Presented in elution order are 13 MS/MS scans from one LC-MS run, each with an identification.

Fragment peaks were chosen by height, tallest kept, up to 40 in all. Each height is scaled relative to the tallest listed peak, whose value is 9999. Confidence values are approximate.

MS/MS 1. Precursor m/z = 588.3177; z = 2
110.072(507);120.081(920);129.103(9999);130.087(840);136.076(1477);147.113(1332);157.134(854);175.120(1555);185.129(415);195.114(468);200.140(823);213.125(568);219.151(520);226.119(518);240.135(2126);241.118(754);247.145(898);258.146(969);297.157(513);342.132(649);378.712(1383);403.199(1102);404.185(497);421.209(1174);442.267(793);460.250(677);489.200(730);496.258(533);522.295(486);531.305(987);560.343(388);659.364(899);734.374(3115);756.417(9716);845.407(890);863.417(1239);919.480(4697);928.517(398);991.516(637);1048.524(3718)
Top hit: LAKEPDEFVK 99%
Assignments: y1-18 (129.10); y6 (734.37); y1 (147.11); y7 (863.42); immonium F (120.08); y7-18 (845.41); a2 (157.13); y1-17 (130.09); b4 (442.27); y8 (991.52); y8^2 (496.26); y4 (522.30); b2 (185.13)

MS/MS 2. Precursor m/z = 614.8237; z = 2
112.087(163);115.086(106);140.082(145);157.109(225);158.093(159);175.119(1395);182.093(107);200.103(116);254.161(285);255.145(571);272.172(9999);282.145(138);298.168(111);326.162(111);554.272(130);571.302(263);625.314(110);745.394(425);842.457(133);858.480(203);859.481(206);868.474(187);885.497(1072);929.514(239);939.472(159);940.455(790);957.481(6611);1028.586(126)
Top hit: RWVEALSDPR 90%
Assignments: y2 (272.17); b8 (957.48); y1 (175.12); b8-17 (940.46); y2-17 (255.15); y2-18 (254.16); b4 (571.30); y1-18 (157.11); immonium R-17 (112.09); y1-17 (158.09); b8-18 (939.47); b7 (842.46); b4-17 (554.27); b2-17 (326.16); b5-17 (625.31)

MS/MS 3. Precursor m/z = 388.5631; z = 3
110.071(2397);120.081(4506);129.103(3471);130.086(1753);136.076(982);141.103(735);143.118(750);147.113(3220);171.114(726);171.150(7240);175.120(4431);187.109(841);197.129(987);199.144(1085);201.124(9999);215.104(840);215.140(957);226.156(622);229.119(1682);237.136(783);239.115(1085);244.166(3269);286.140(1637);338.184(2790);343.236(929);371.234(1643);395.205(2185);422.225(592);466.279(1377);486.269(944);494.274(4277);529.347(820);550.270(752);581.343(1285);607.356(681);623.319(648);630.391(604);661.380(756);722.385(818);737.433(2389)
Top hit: VVDLGVTHVPK 99%
Assignments: a2 (171.15); y1-18 (129.10); y2 (244.17); y1 (147.11); internal VTH (338.18); immonium H (110.07); y7 (737.43); internal GVTH (395.21); y1-17 (130.09); internal DLG (286.14); y5 (581.34); b2 (199.14); y3 (343.24); y2-18 (226.16)

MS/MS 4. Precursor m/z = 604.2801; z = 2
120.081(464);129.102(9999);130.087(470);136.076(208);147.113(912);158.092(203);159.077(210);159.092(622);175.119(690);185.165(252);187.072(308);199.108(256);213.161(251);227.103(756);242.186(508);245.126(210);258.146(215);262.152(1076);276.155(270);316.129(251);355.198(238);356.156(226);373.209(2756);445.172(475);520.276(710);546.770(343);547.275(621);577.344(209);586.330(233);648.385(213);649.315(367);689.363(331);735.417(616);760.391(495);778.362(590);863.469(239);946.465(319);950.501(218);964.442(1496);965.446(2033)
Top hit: M[+15.9949]NWASLGAGER 90%
Assignments: y1 (175.12); immonium W (159.09); y8 (760.39); y7 (689.36); y9 (946.47); y5^2 (245.13); y1-17 (158.09)
Likely also present: IKWEEFPEK [z=2] - y1 (147.11); b2 (242.19); y2 (276.16); y3 (373.21); y4 (520.28); y6 (778.36); y7 (964.44)

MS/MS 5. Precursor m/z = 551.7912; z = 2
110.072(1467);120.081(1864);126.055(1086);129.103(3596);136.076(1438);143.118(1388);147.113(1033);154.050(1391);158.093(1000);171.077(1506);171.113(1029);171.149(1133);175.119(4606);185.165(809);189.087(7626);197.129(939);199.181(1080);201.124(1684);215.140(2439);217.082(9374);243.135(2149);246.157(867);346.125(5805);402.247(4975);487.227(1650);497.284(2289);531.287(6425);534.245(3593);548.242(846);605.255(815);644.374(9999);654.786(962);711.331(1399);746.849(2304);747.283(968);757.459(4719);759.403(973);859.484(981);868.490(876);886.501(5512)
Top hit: SEEILEGVAR 99%
Assignments: y6 (644.37); b2 (217.08); a2 (189.09); y5 (531.29); b3 (346.13); y8 (886.50); y4 (402.25); y7 (757.46); y1 (175.12); internal EI-28 (215.14); internal EI (243.14); internal VA-28 (143.12); internal VA (171.11); y1-17 (158.09); y8-18 (868.49); y2 (246.16)

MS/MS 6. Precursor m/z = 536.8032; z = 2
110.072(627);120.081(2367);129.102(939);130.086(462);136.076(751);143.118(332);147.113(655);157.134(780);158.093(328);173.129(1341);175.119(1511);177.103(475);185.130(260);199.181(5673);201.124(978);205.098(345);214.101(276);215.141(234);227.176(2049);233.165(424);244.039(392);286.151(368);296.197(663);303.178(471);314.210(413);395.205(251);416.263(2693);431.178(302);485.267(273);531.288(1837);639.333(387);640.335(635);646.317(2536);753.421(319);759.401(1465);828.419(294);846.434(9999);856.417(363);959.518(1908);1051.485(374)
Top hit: ILSIDDLGAR 99%
Assignments: y8 (846.43); a2 (199.18); y4 (416.26); y6 (646.32); b2 (227.18); y9 (959.52); y5 (531.29); y1 (175.12); y7 (759.40); internal LS-28 (173.13); internal LS (201.12); b3-18 (296.20); y3 (303.18); b3 (314.21); b6-18 (639.33); y3-17 (286.15); y1-17 (158.09); internal SIDD (431.18); y8-18 (828.42)

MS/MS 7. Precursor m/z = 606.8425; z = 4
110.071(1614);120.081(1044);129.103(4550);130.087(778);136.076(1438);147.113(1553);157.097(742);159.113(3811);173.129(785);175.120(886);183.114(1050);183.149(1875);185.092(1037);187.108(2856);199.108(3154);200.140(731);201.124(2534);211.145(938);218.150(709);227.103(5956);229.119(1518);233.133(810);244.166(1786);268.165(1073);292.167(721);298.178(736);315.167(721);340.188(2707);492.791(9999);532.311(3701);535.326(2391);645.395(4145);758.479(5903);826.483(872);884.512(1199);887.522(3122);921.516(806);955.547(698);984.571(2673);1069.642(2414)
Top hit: VSVSPLSLEDAKEPPLNIYKPK 90%
Assignments: y1-18 (129.10); a2 (159.11); b2 (187.11); y9 (1069.64); y4 (535.33); y2 (244.17); y1 (147.11); immonium Y (136.08); y4^2 (268.17); y1-17 (130.09); internal SPL (298.18); internal DAK (315.17)

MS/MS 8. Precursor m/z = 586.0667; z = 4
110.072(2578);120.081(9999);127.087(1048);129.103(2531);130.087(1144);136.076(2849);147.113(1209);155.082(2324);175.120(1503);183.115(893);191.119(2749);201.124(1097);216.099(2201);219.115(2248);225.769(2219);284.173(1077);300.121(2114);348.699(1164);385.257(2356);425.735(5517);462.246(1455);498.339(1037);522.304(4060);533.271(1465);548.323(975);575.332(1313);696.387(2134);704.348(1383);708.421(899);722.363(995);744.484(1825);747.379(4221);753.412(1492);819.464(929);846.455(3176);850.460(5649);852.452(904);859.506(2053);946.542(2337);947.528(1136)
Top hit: FATNVPGVHAIGDVIPGPMLAHK 90%
Assignments: immonium F (120.08); y8 (850.46); y8^2 (425.74); a2 (191.12); immonium H (110.07); y1-18 (129.10); internal PG (155.08); b2 (219.12); internal TN (216.10); y6 (696.39); y7 (753.41); b5 (533.27); b9^2 (462.25); internal PGVHAI (575.33); y1 (147.11); y6^2 (348.70); y1-17 (130.09); y2 (284.17); internal PG-28 (127.09)

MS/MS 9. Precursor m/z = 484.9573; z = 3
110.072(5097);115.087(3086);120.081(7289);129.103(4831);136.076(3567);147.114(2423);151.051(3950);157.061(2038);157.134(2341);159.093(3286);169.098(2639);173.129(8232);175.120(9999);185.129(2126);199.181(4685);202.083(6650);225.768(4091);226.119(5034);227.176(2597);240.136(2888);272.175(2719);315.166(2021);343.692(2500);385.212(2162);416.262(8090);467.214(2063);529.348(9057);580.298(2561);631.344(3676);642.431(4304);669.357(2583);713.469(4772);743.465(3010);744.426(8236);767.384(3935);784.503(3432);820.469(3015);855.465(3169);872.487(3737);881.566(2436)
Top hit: SNIVGTPAALLLQR 99%
Assignments: y1 (175.12); y4 (529.35); y3 (416.26); b2 (202.08); y6 (713.47); y5 (642.43); y7 (784.50); internal PAA (240.14); b7 (669.36); y8 (881.57); b3 (315.17)

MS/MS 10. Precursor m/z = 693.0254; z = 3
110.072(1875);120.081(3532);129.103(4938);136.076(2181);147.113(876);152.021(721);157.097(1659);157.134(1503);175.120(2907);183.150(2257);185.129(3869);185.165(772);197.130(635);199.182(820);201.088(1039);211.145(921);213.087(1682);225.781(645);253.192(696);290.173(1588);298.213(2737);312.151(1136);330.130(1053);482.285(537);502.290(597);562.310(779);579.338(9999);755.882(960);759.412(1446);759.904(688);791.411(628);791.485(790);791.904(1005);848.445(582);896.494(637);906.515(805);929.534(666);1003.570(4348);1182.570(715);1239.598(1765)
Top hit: GVEPIASFAEM[+15.9949]GIKDDLLR 90%
Assignments: a2 (129.10); immonium F (120.08); y1 (175.12); b2 (157.10); y13^2 (755.88); y8 (929.53); y14^2 (791.41)

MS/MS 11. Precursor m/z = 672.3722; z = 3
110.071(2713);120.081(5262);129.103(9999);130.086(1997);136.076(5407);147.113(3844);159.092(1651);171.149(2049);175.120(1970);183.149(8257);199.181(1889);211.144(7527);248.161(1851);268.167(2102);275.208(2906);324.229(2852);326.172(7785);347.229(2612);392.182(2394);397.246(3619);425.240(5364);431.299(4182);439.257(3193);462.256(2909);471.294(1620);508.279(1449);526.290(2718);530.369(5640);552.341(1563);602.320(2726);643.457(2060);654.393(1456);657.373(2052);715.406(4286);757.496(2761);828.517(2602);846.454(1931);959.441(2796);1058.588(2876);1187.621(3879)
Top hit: IPLIDYLEDDANIVGVKK 99%
Assignments: y1-18 (129.10); a2 (183.15); b2 (211.14); y5 (530.37); immonium Y (136.08); b6 (715.41); y4 (431.30); y11 (1187.62); y1 (147.11); internal PLID (439.26); y2 (275.21); y10 (1058.59); b3 (324.23); y7 (757.50); internal PLIDY (602.32); internal IDY (392.18); y6 (643.46); y1-17 (130.09); y15^2 (846.45); b5 (552.34)

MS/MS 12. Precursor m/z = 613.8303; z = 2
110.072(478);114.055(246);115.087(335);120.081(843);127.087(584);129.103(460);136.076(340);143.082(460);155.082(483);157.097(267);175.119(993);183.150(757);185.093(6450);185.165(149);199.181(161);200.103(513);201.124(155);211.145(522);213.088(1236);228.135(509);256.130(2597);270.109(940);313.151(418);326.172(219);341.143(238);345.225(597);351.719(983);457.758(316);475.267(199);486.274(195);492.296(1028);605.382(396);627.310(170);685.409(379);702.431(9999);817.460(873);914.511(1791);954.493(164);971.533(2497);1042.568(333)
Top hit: [+42.0106]-AAAGPDPLFGLR 99%
Assignments: y6 (702.43); b2 (185.09); b3 (256.13); y9 (971.53); y8 (914.51); internal PD (213.09); y4 (492.30); y1 (175.12); y6^2 (351.72); internal GPD (270.11); y7 (817.46); immonium F (120.08); internal PL-28 (183.15); y3 (345.23); internal GP-28 (127.09); internal PL (211.15); internal AAG (200.10); a3 (228.14); internal GP (155.08); internal AA (143.08); b4 (313.15); y5 (605.38); y6-17 (685.41); internal AA-28 (115.09); y10 (1042.57); y8^2 (457.76); a2 (157.10); b1 (114.06); internal AGPD (341.14); internal DPL (326.17); y4-17 (475.27); y9^2 (486.27)

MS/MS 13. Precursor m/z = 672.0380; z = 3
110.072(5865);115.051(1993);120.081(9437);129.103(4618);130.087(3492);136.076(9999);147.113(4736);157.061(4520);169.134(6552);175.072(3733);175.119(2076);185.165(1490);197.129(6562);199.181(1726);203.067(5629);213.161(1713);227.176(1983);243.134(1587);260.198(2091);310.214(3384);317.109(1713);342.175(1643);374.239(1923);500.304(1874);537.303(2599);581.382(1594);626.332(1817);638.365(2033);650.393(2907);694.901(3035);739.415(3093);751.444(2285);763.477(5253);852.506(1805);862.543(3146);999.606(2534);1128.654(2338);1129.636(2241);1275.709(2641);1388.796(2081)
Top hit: SDNPVILFEHVLLYNLK 99%
Assignments: immonium Y (136.08); immonium F (120.08); internal PV (197.13); internal PV-28 (169.13); immonium H (110.07); b2 (203.07); y6 (763.48); y1 (147.11); y1-18 (129.10); a2 (175.07); y1-17 (130.09); internal PVI (310.21); y7 (862.54); b13^2 (739.42); y11^2 (694.90); y5 (650.39); y10 (1275.71); y4 (537.30); y8 (999.61); y9 (1128.65); y12^2 (751.44); y2 (260.20); y11 (1388.80); y10^2 (638.37); internal IL (227.18); y3 (374.24); y8^2 (500.30); b11^2 (626.33); internal IL-28 (199.18); internal VI (213.16); b3 (317.11); internal VI-28 (185.17)

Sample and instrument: Proteolysis: trypsin. Fragmented using HCD.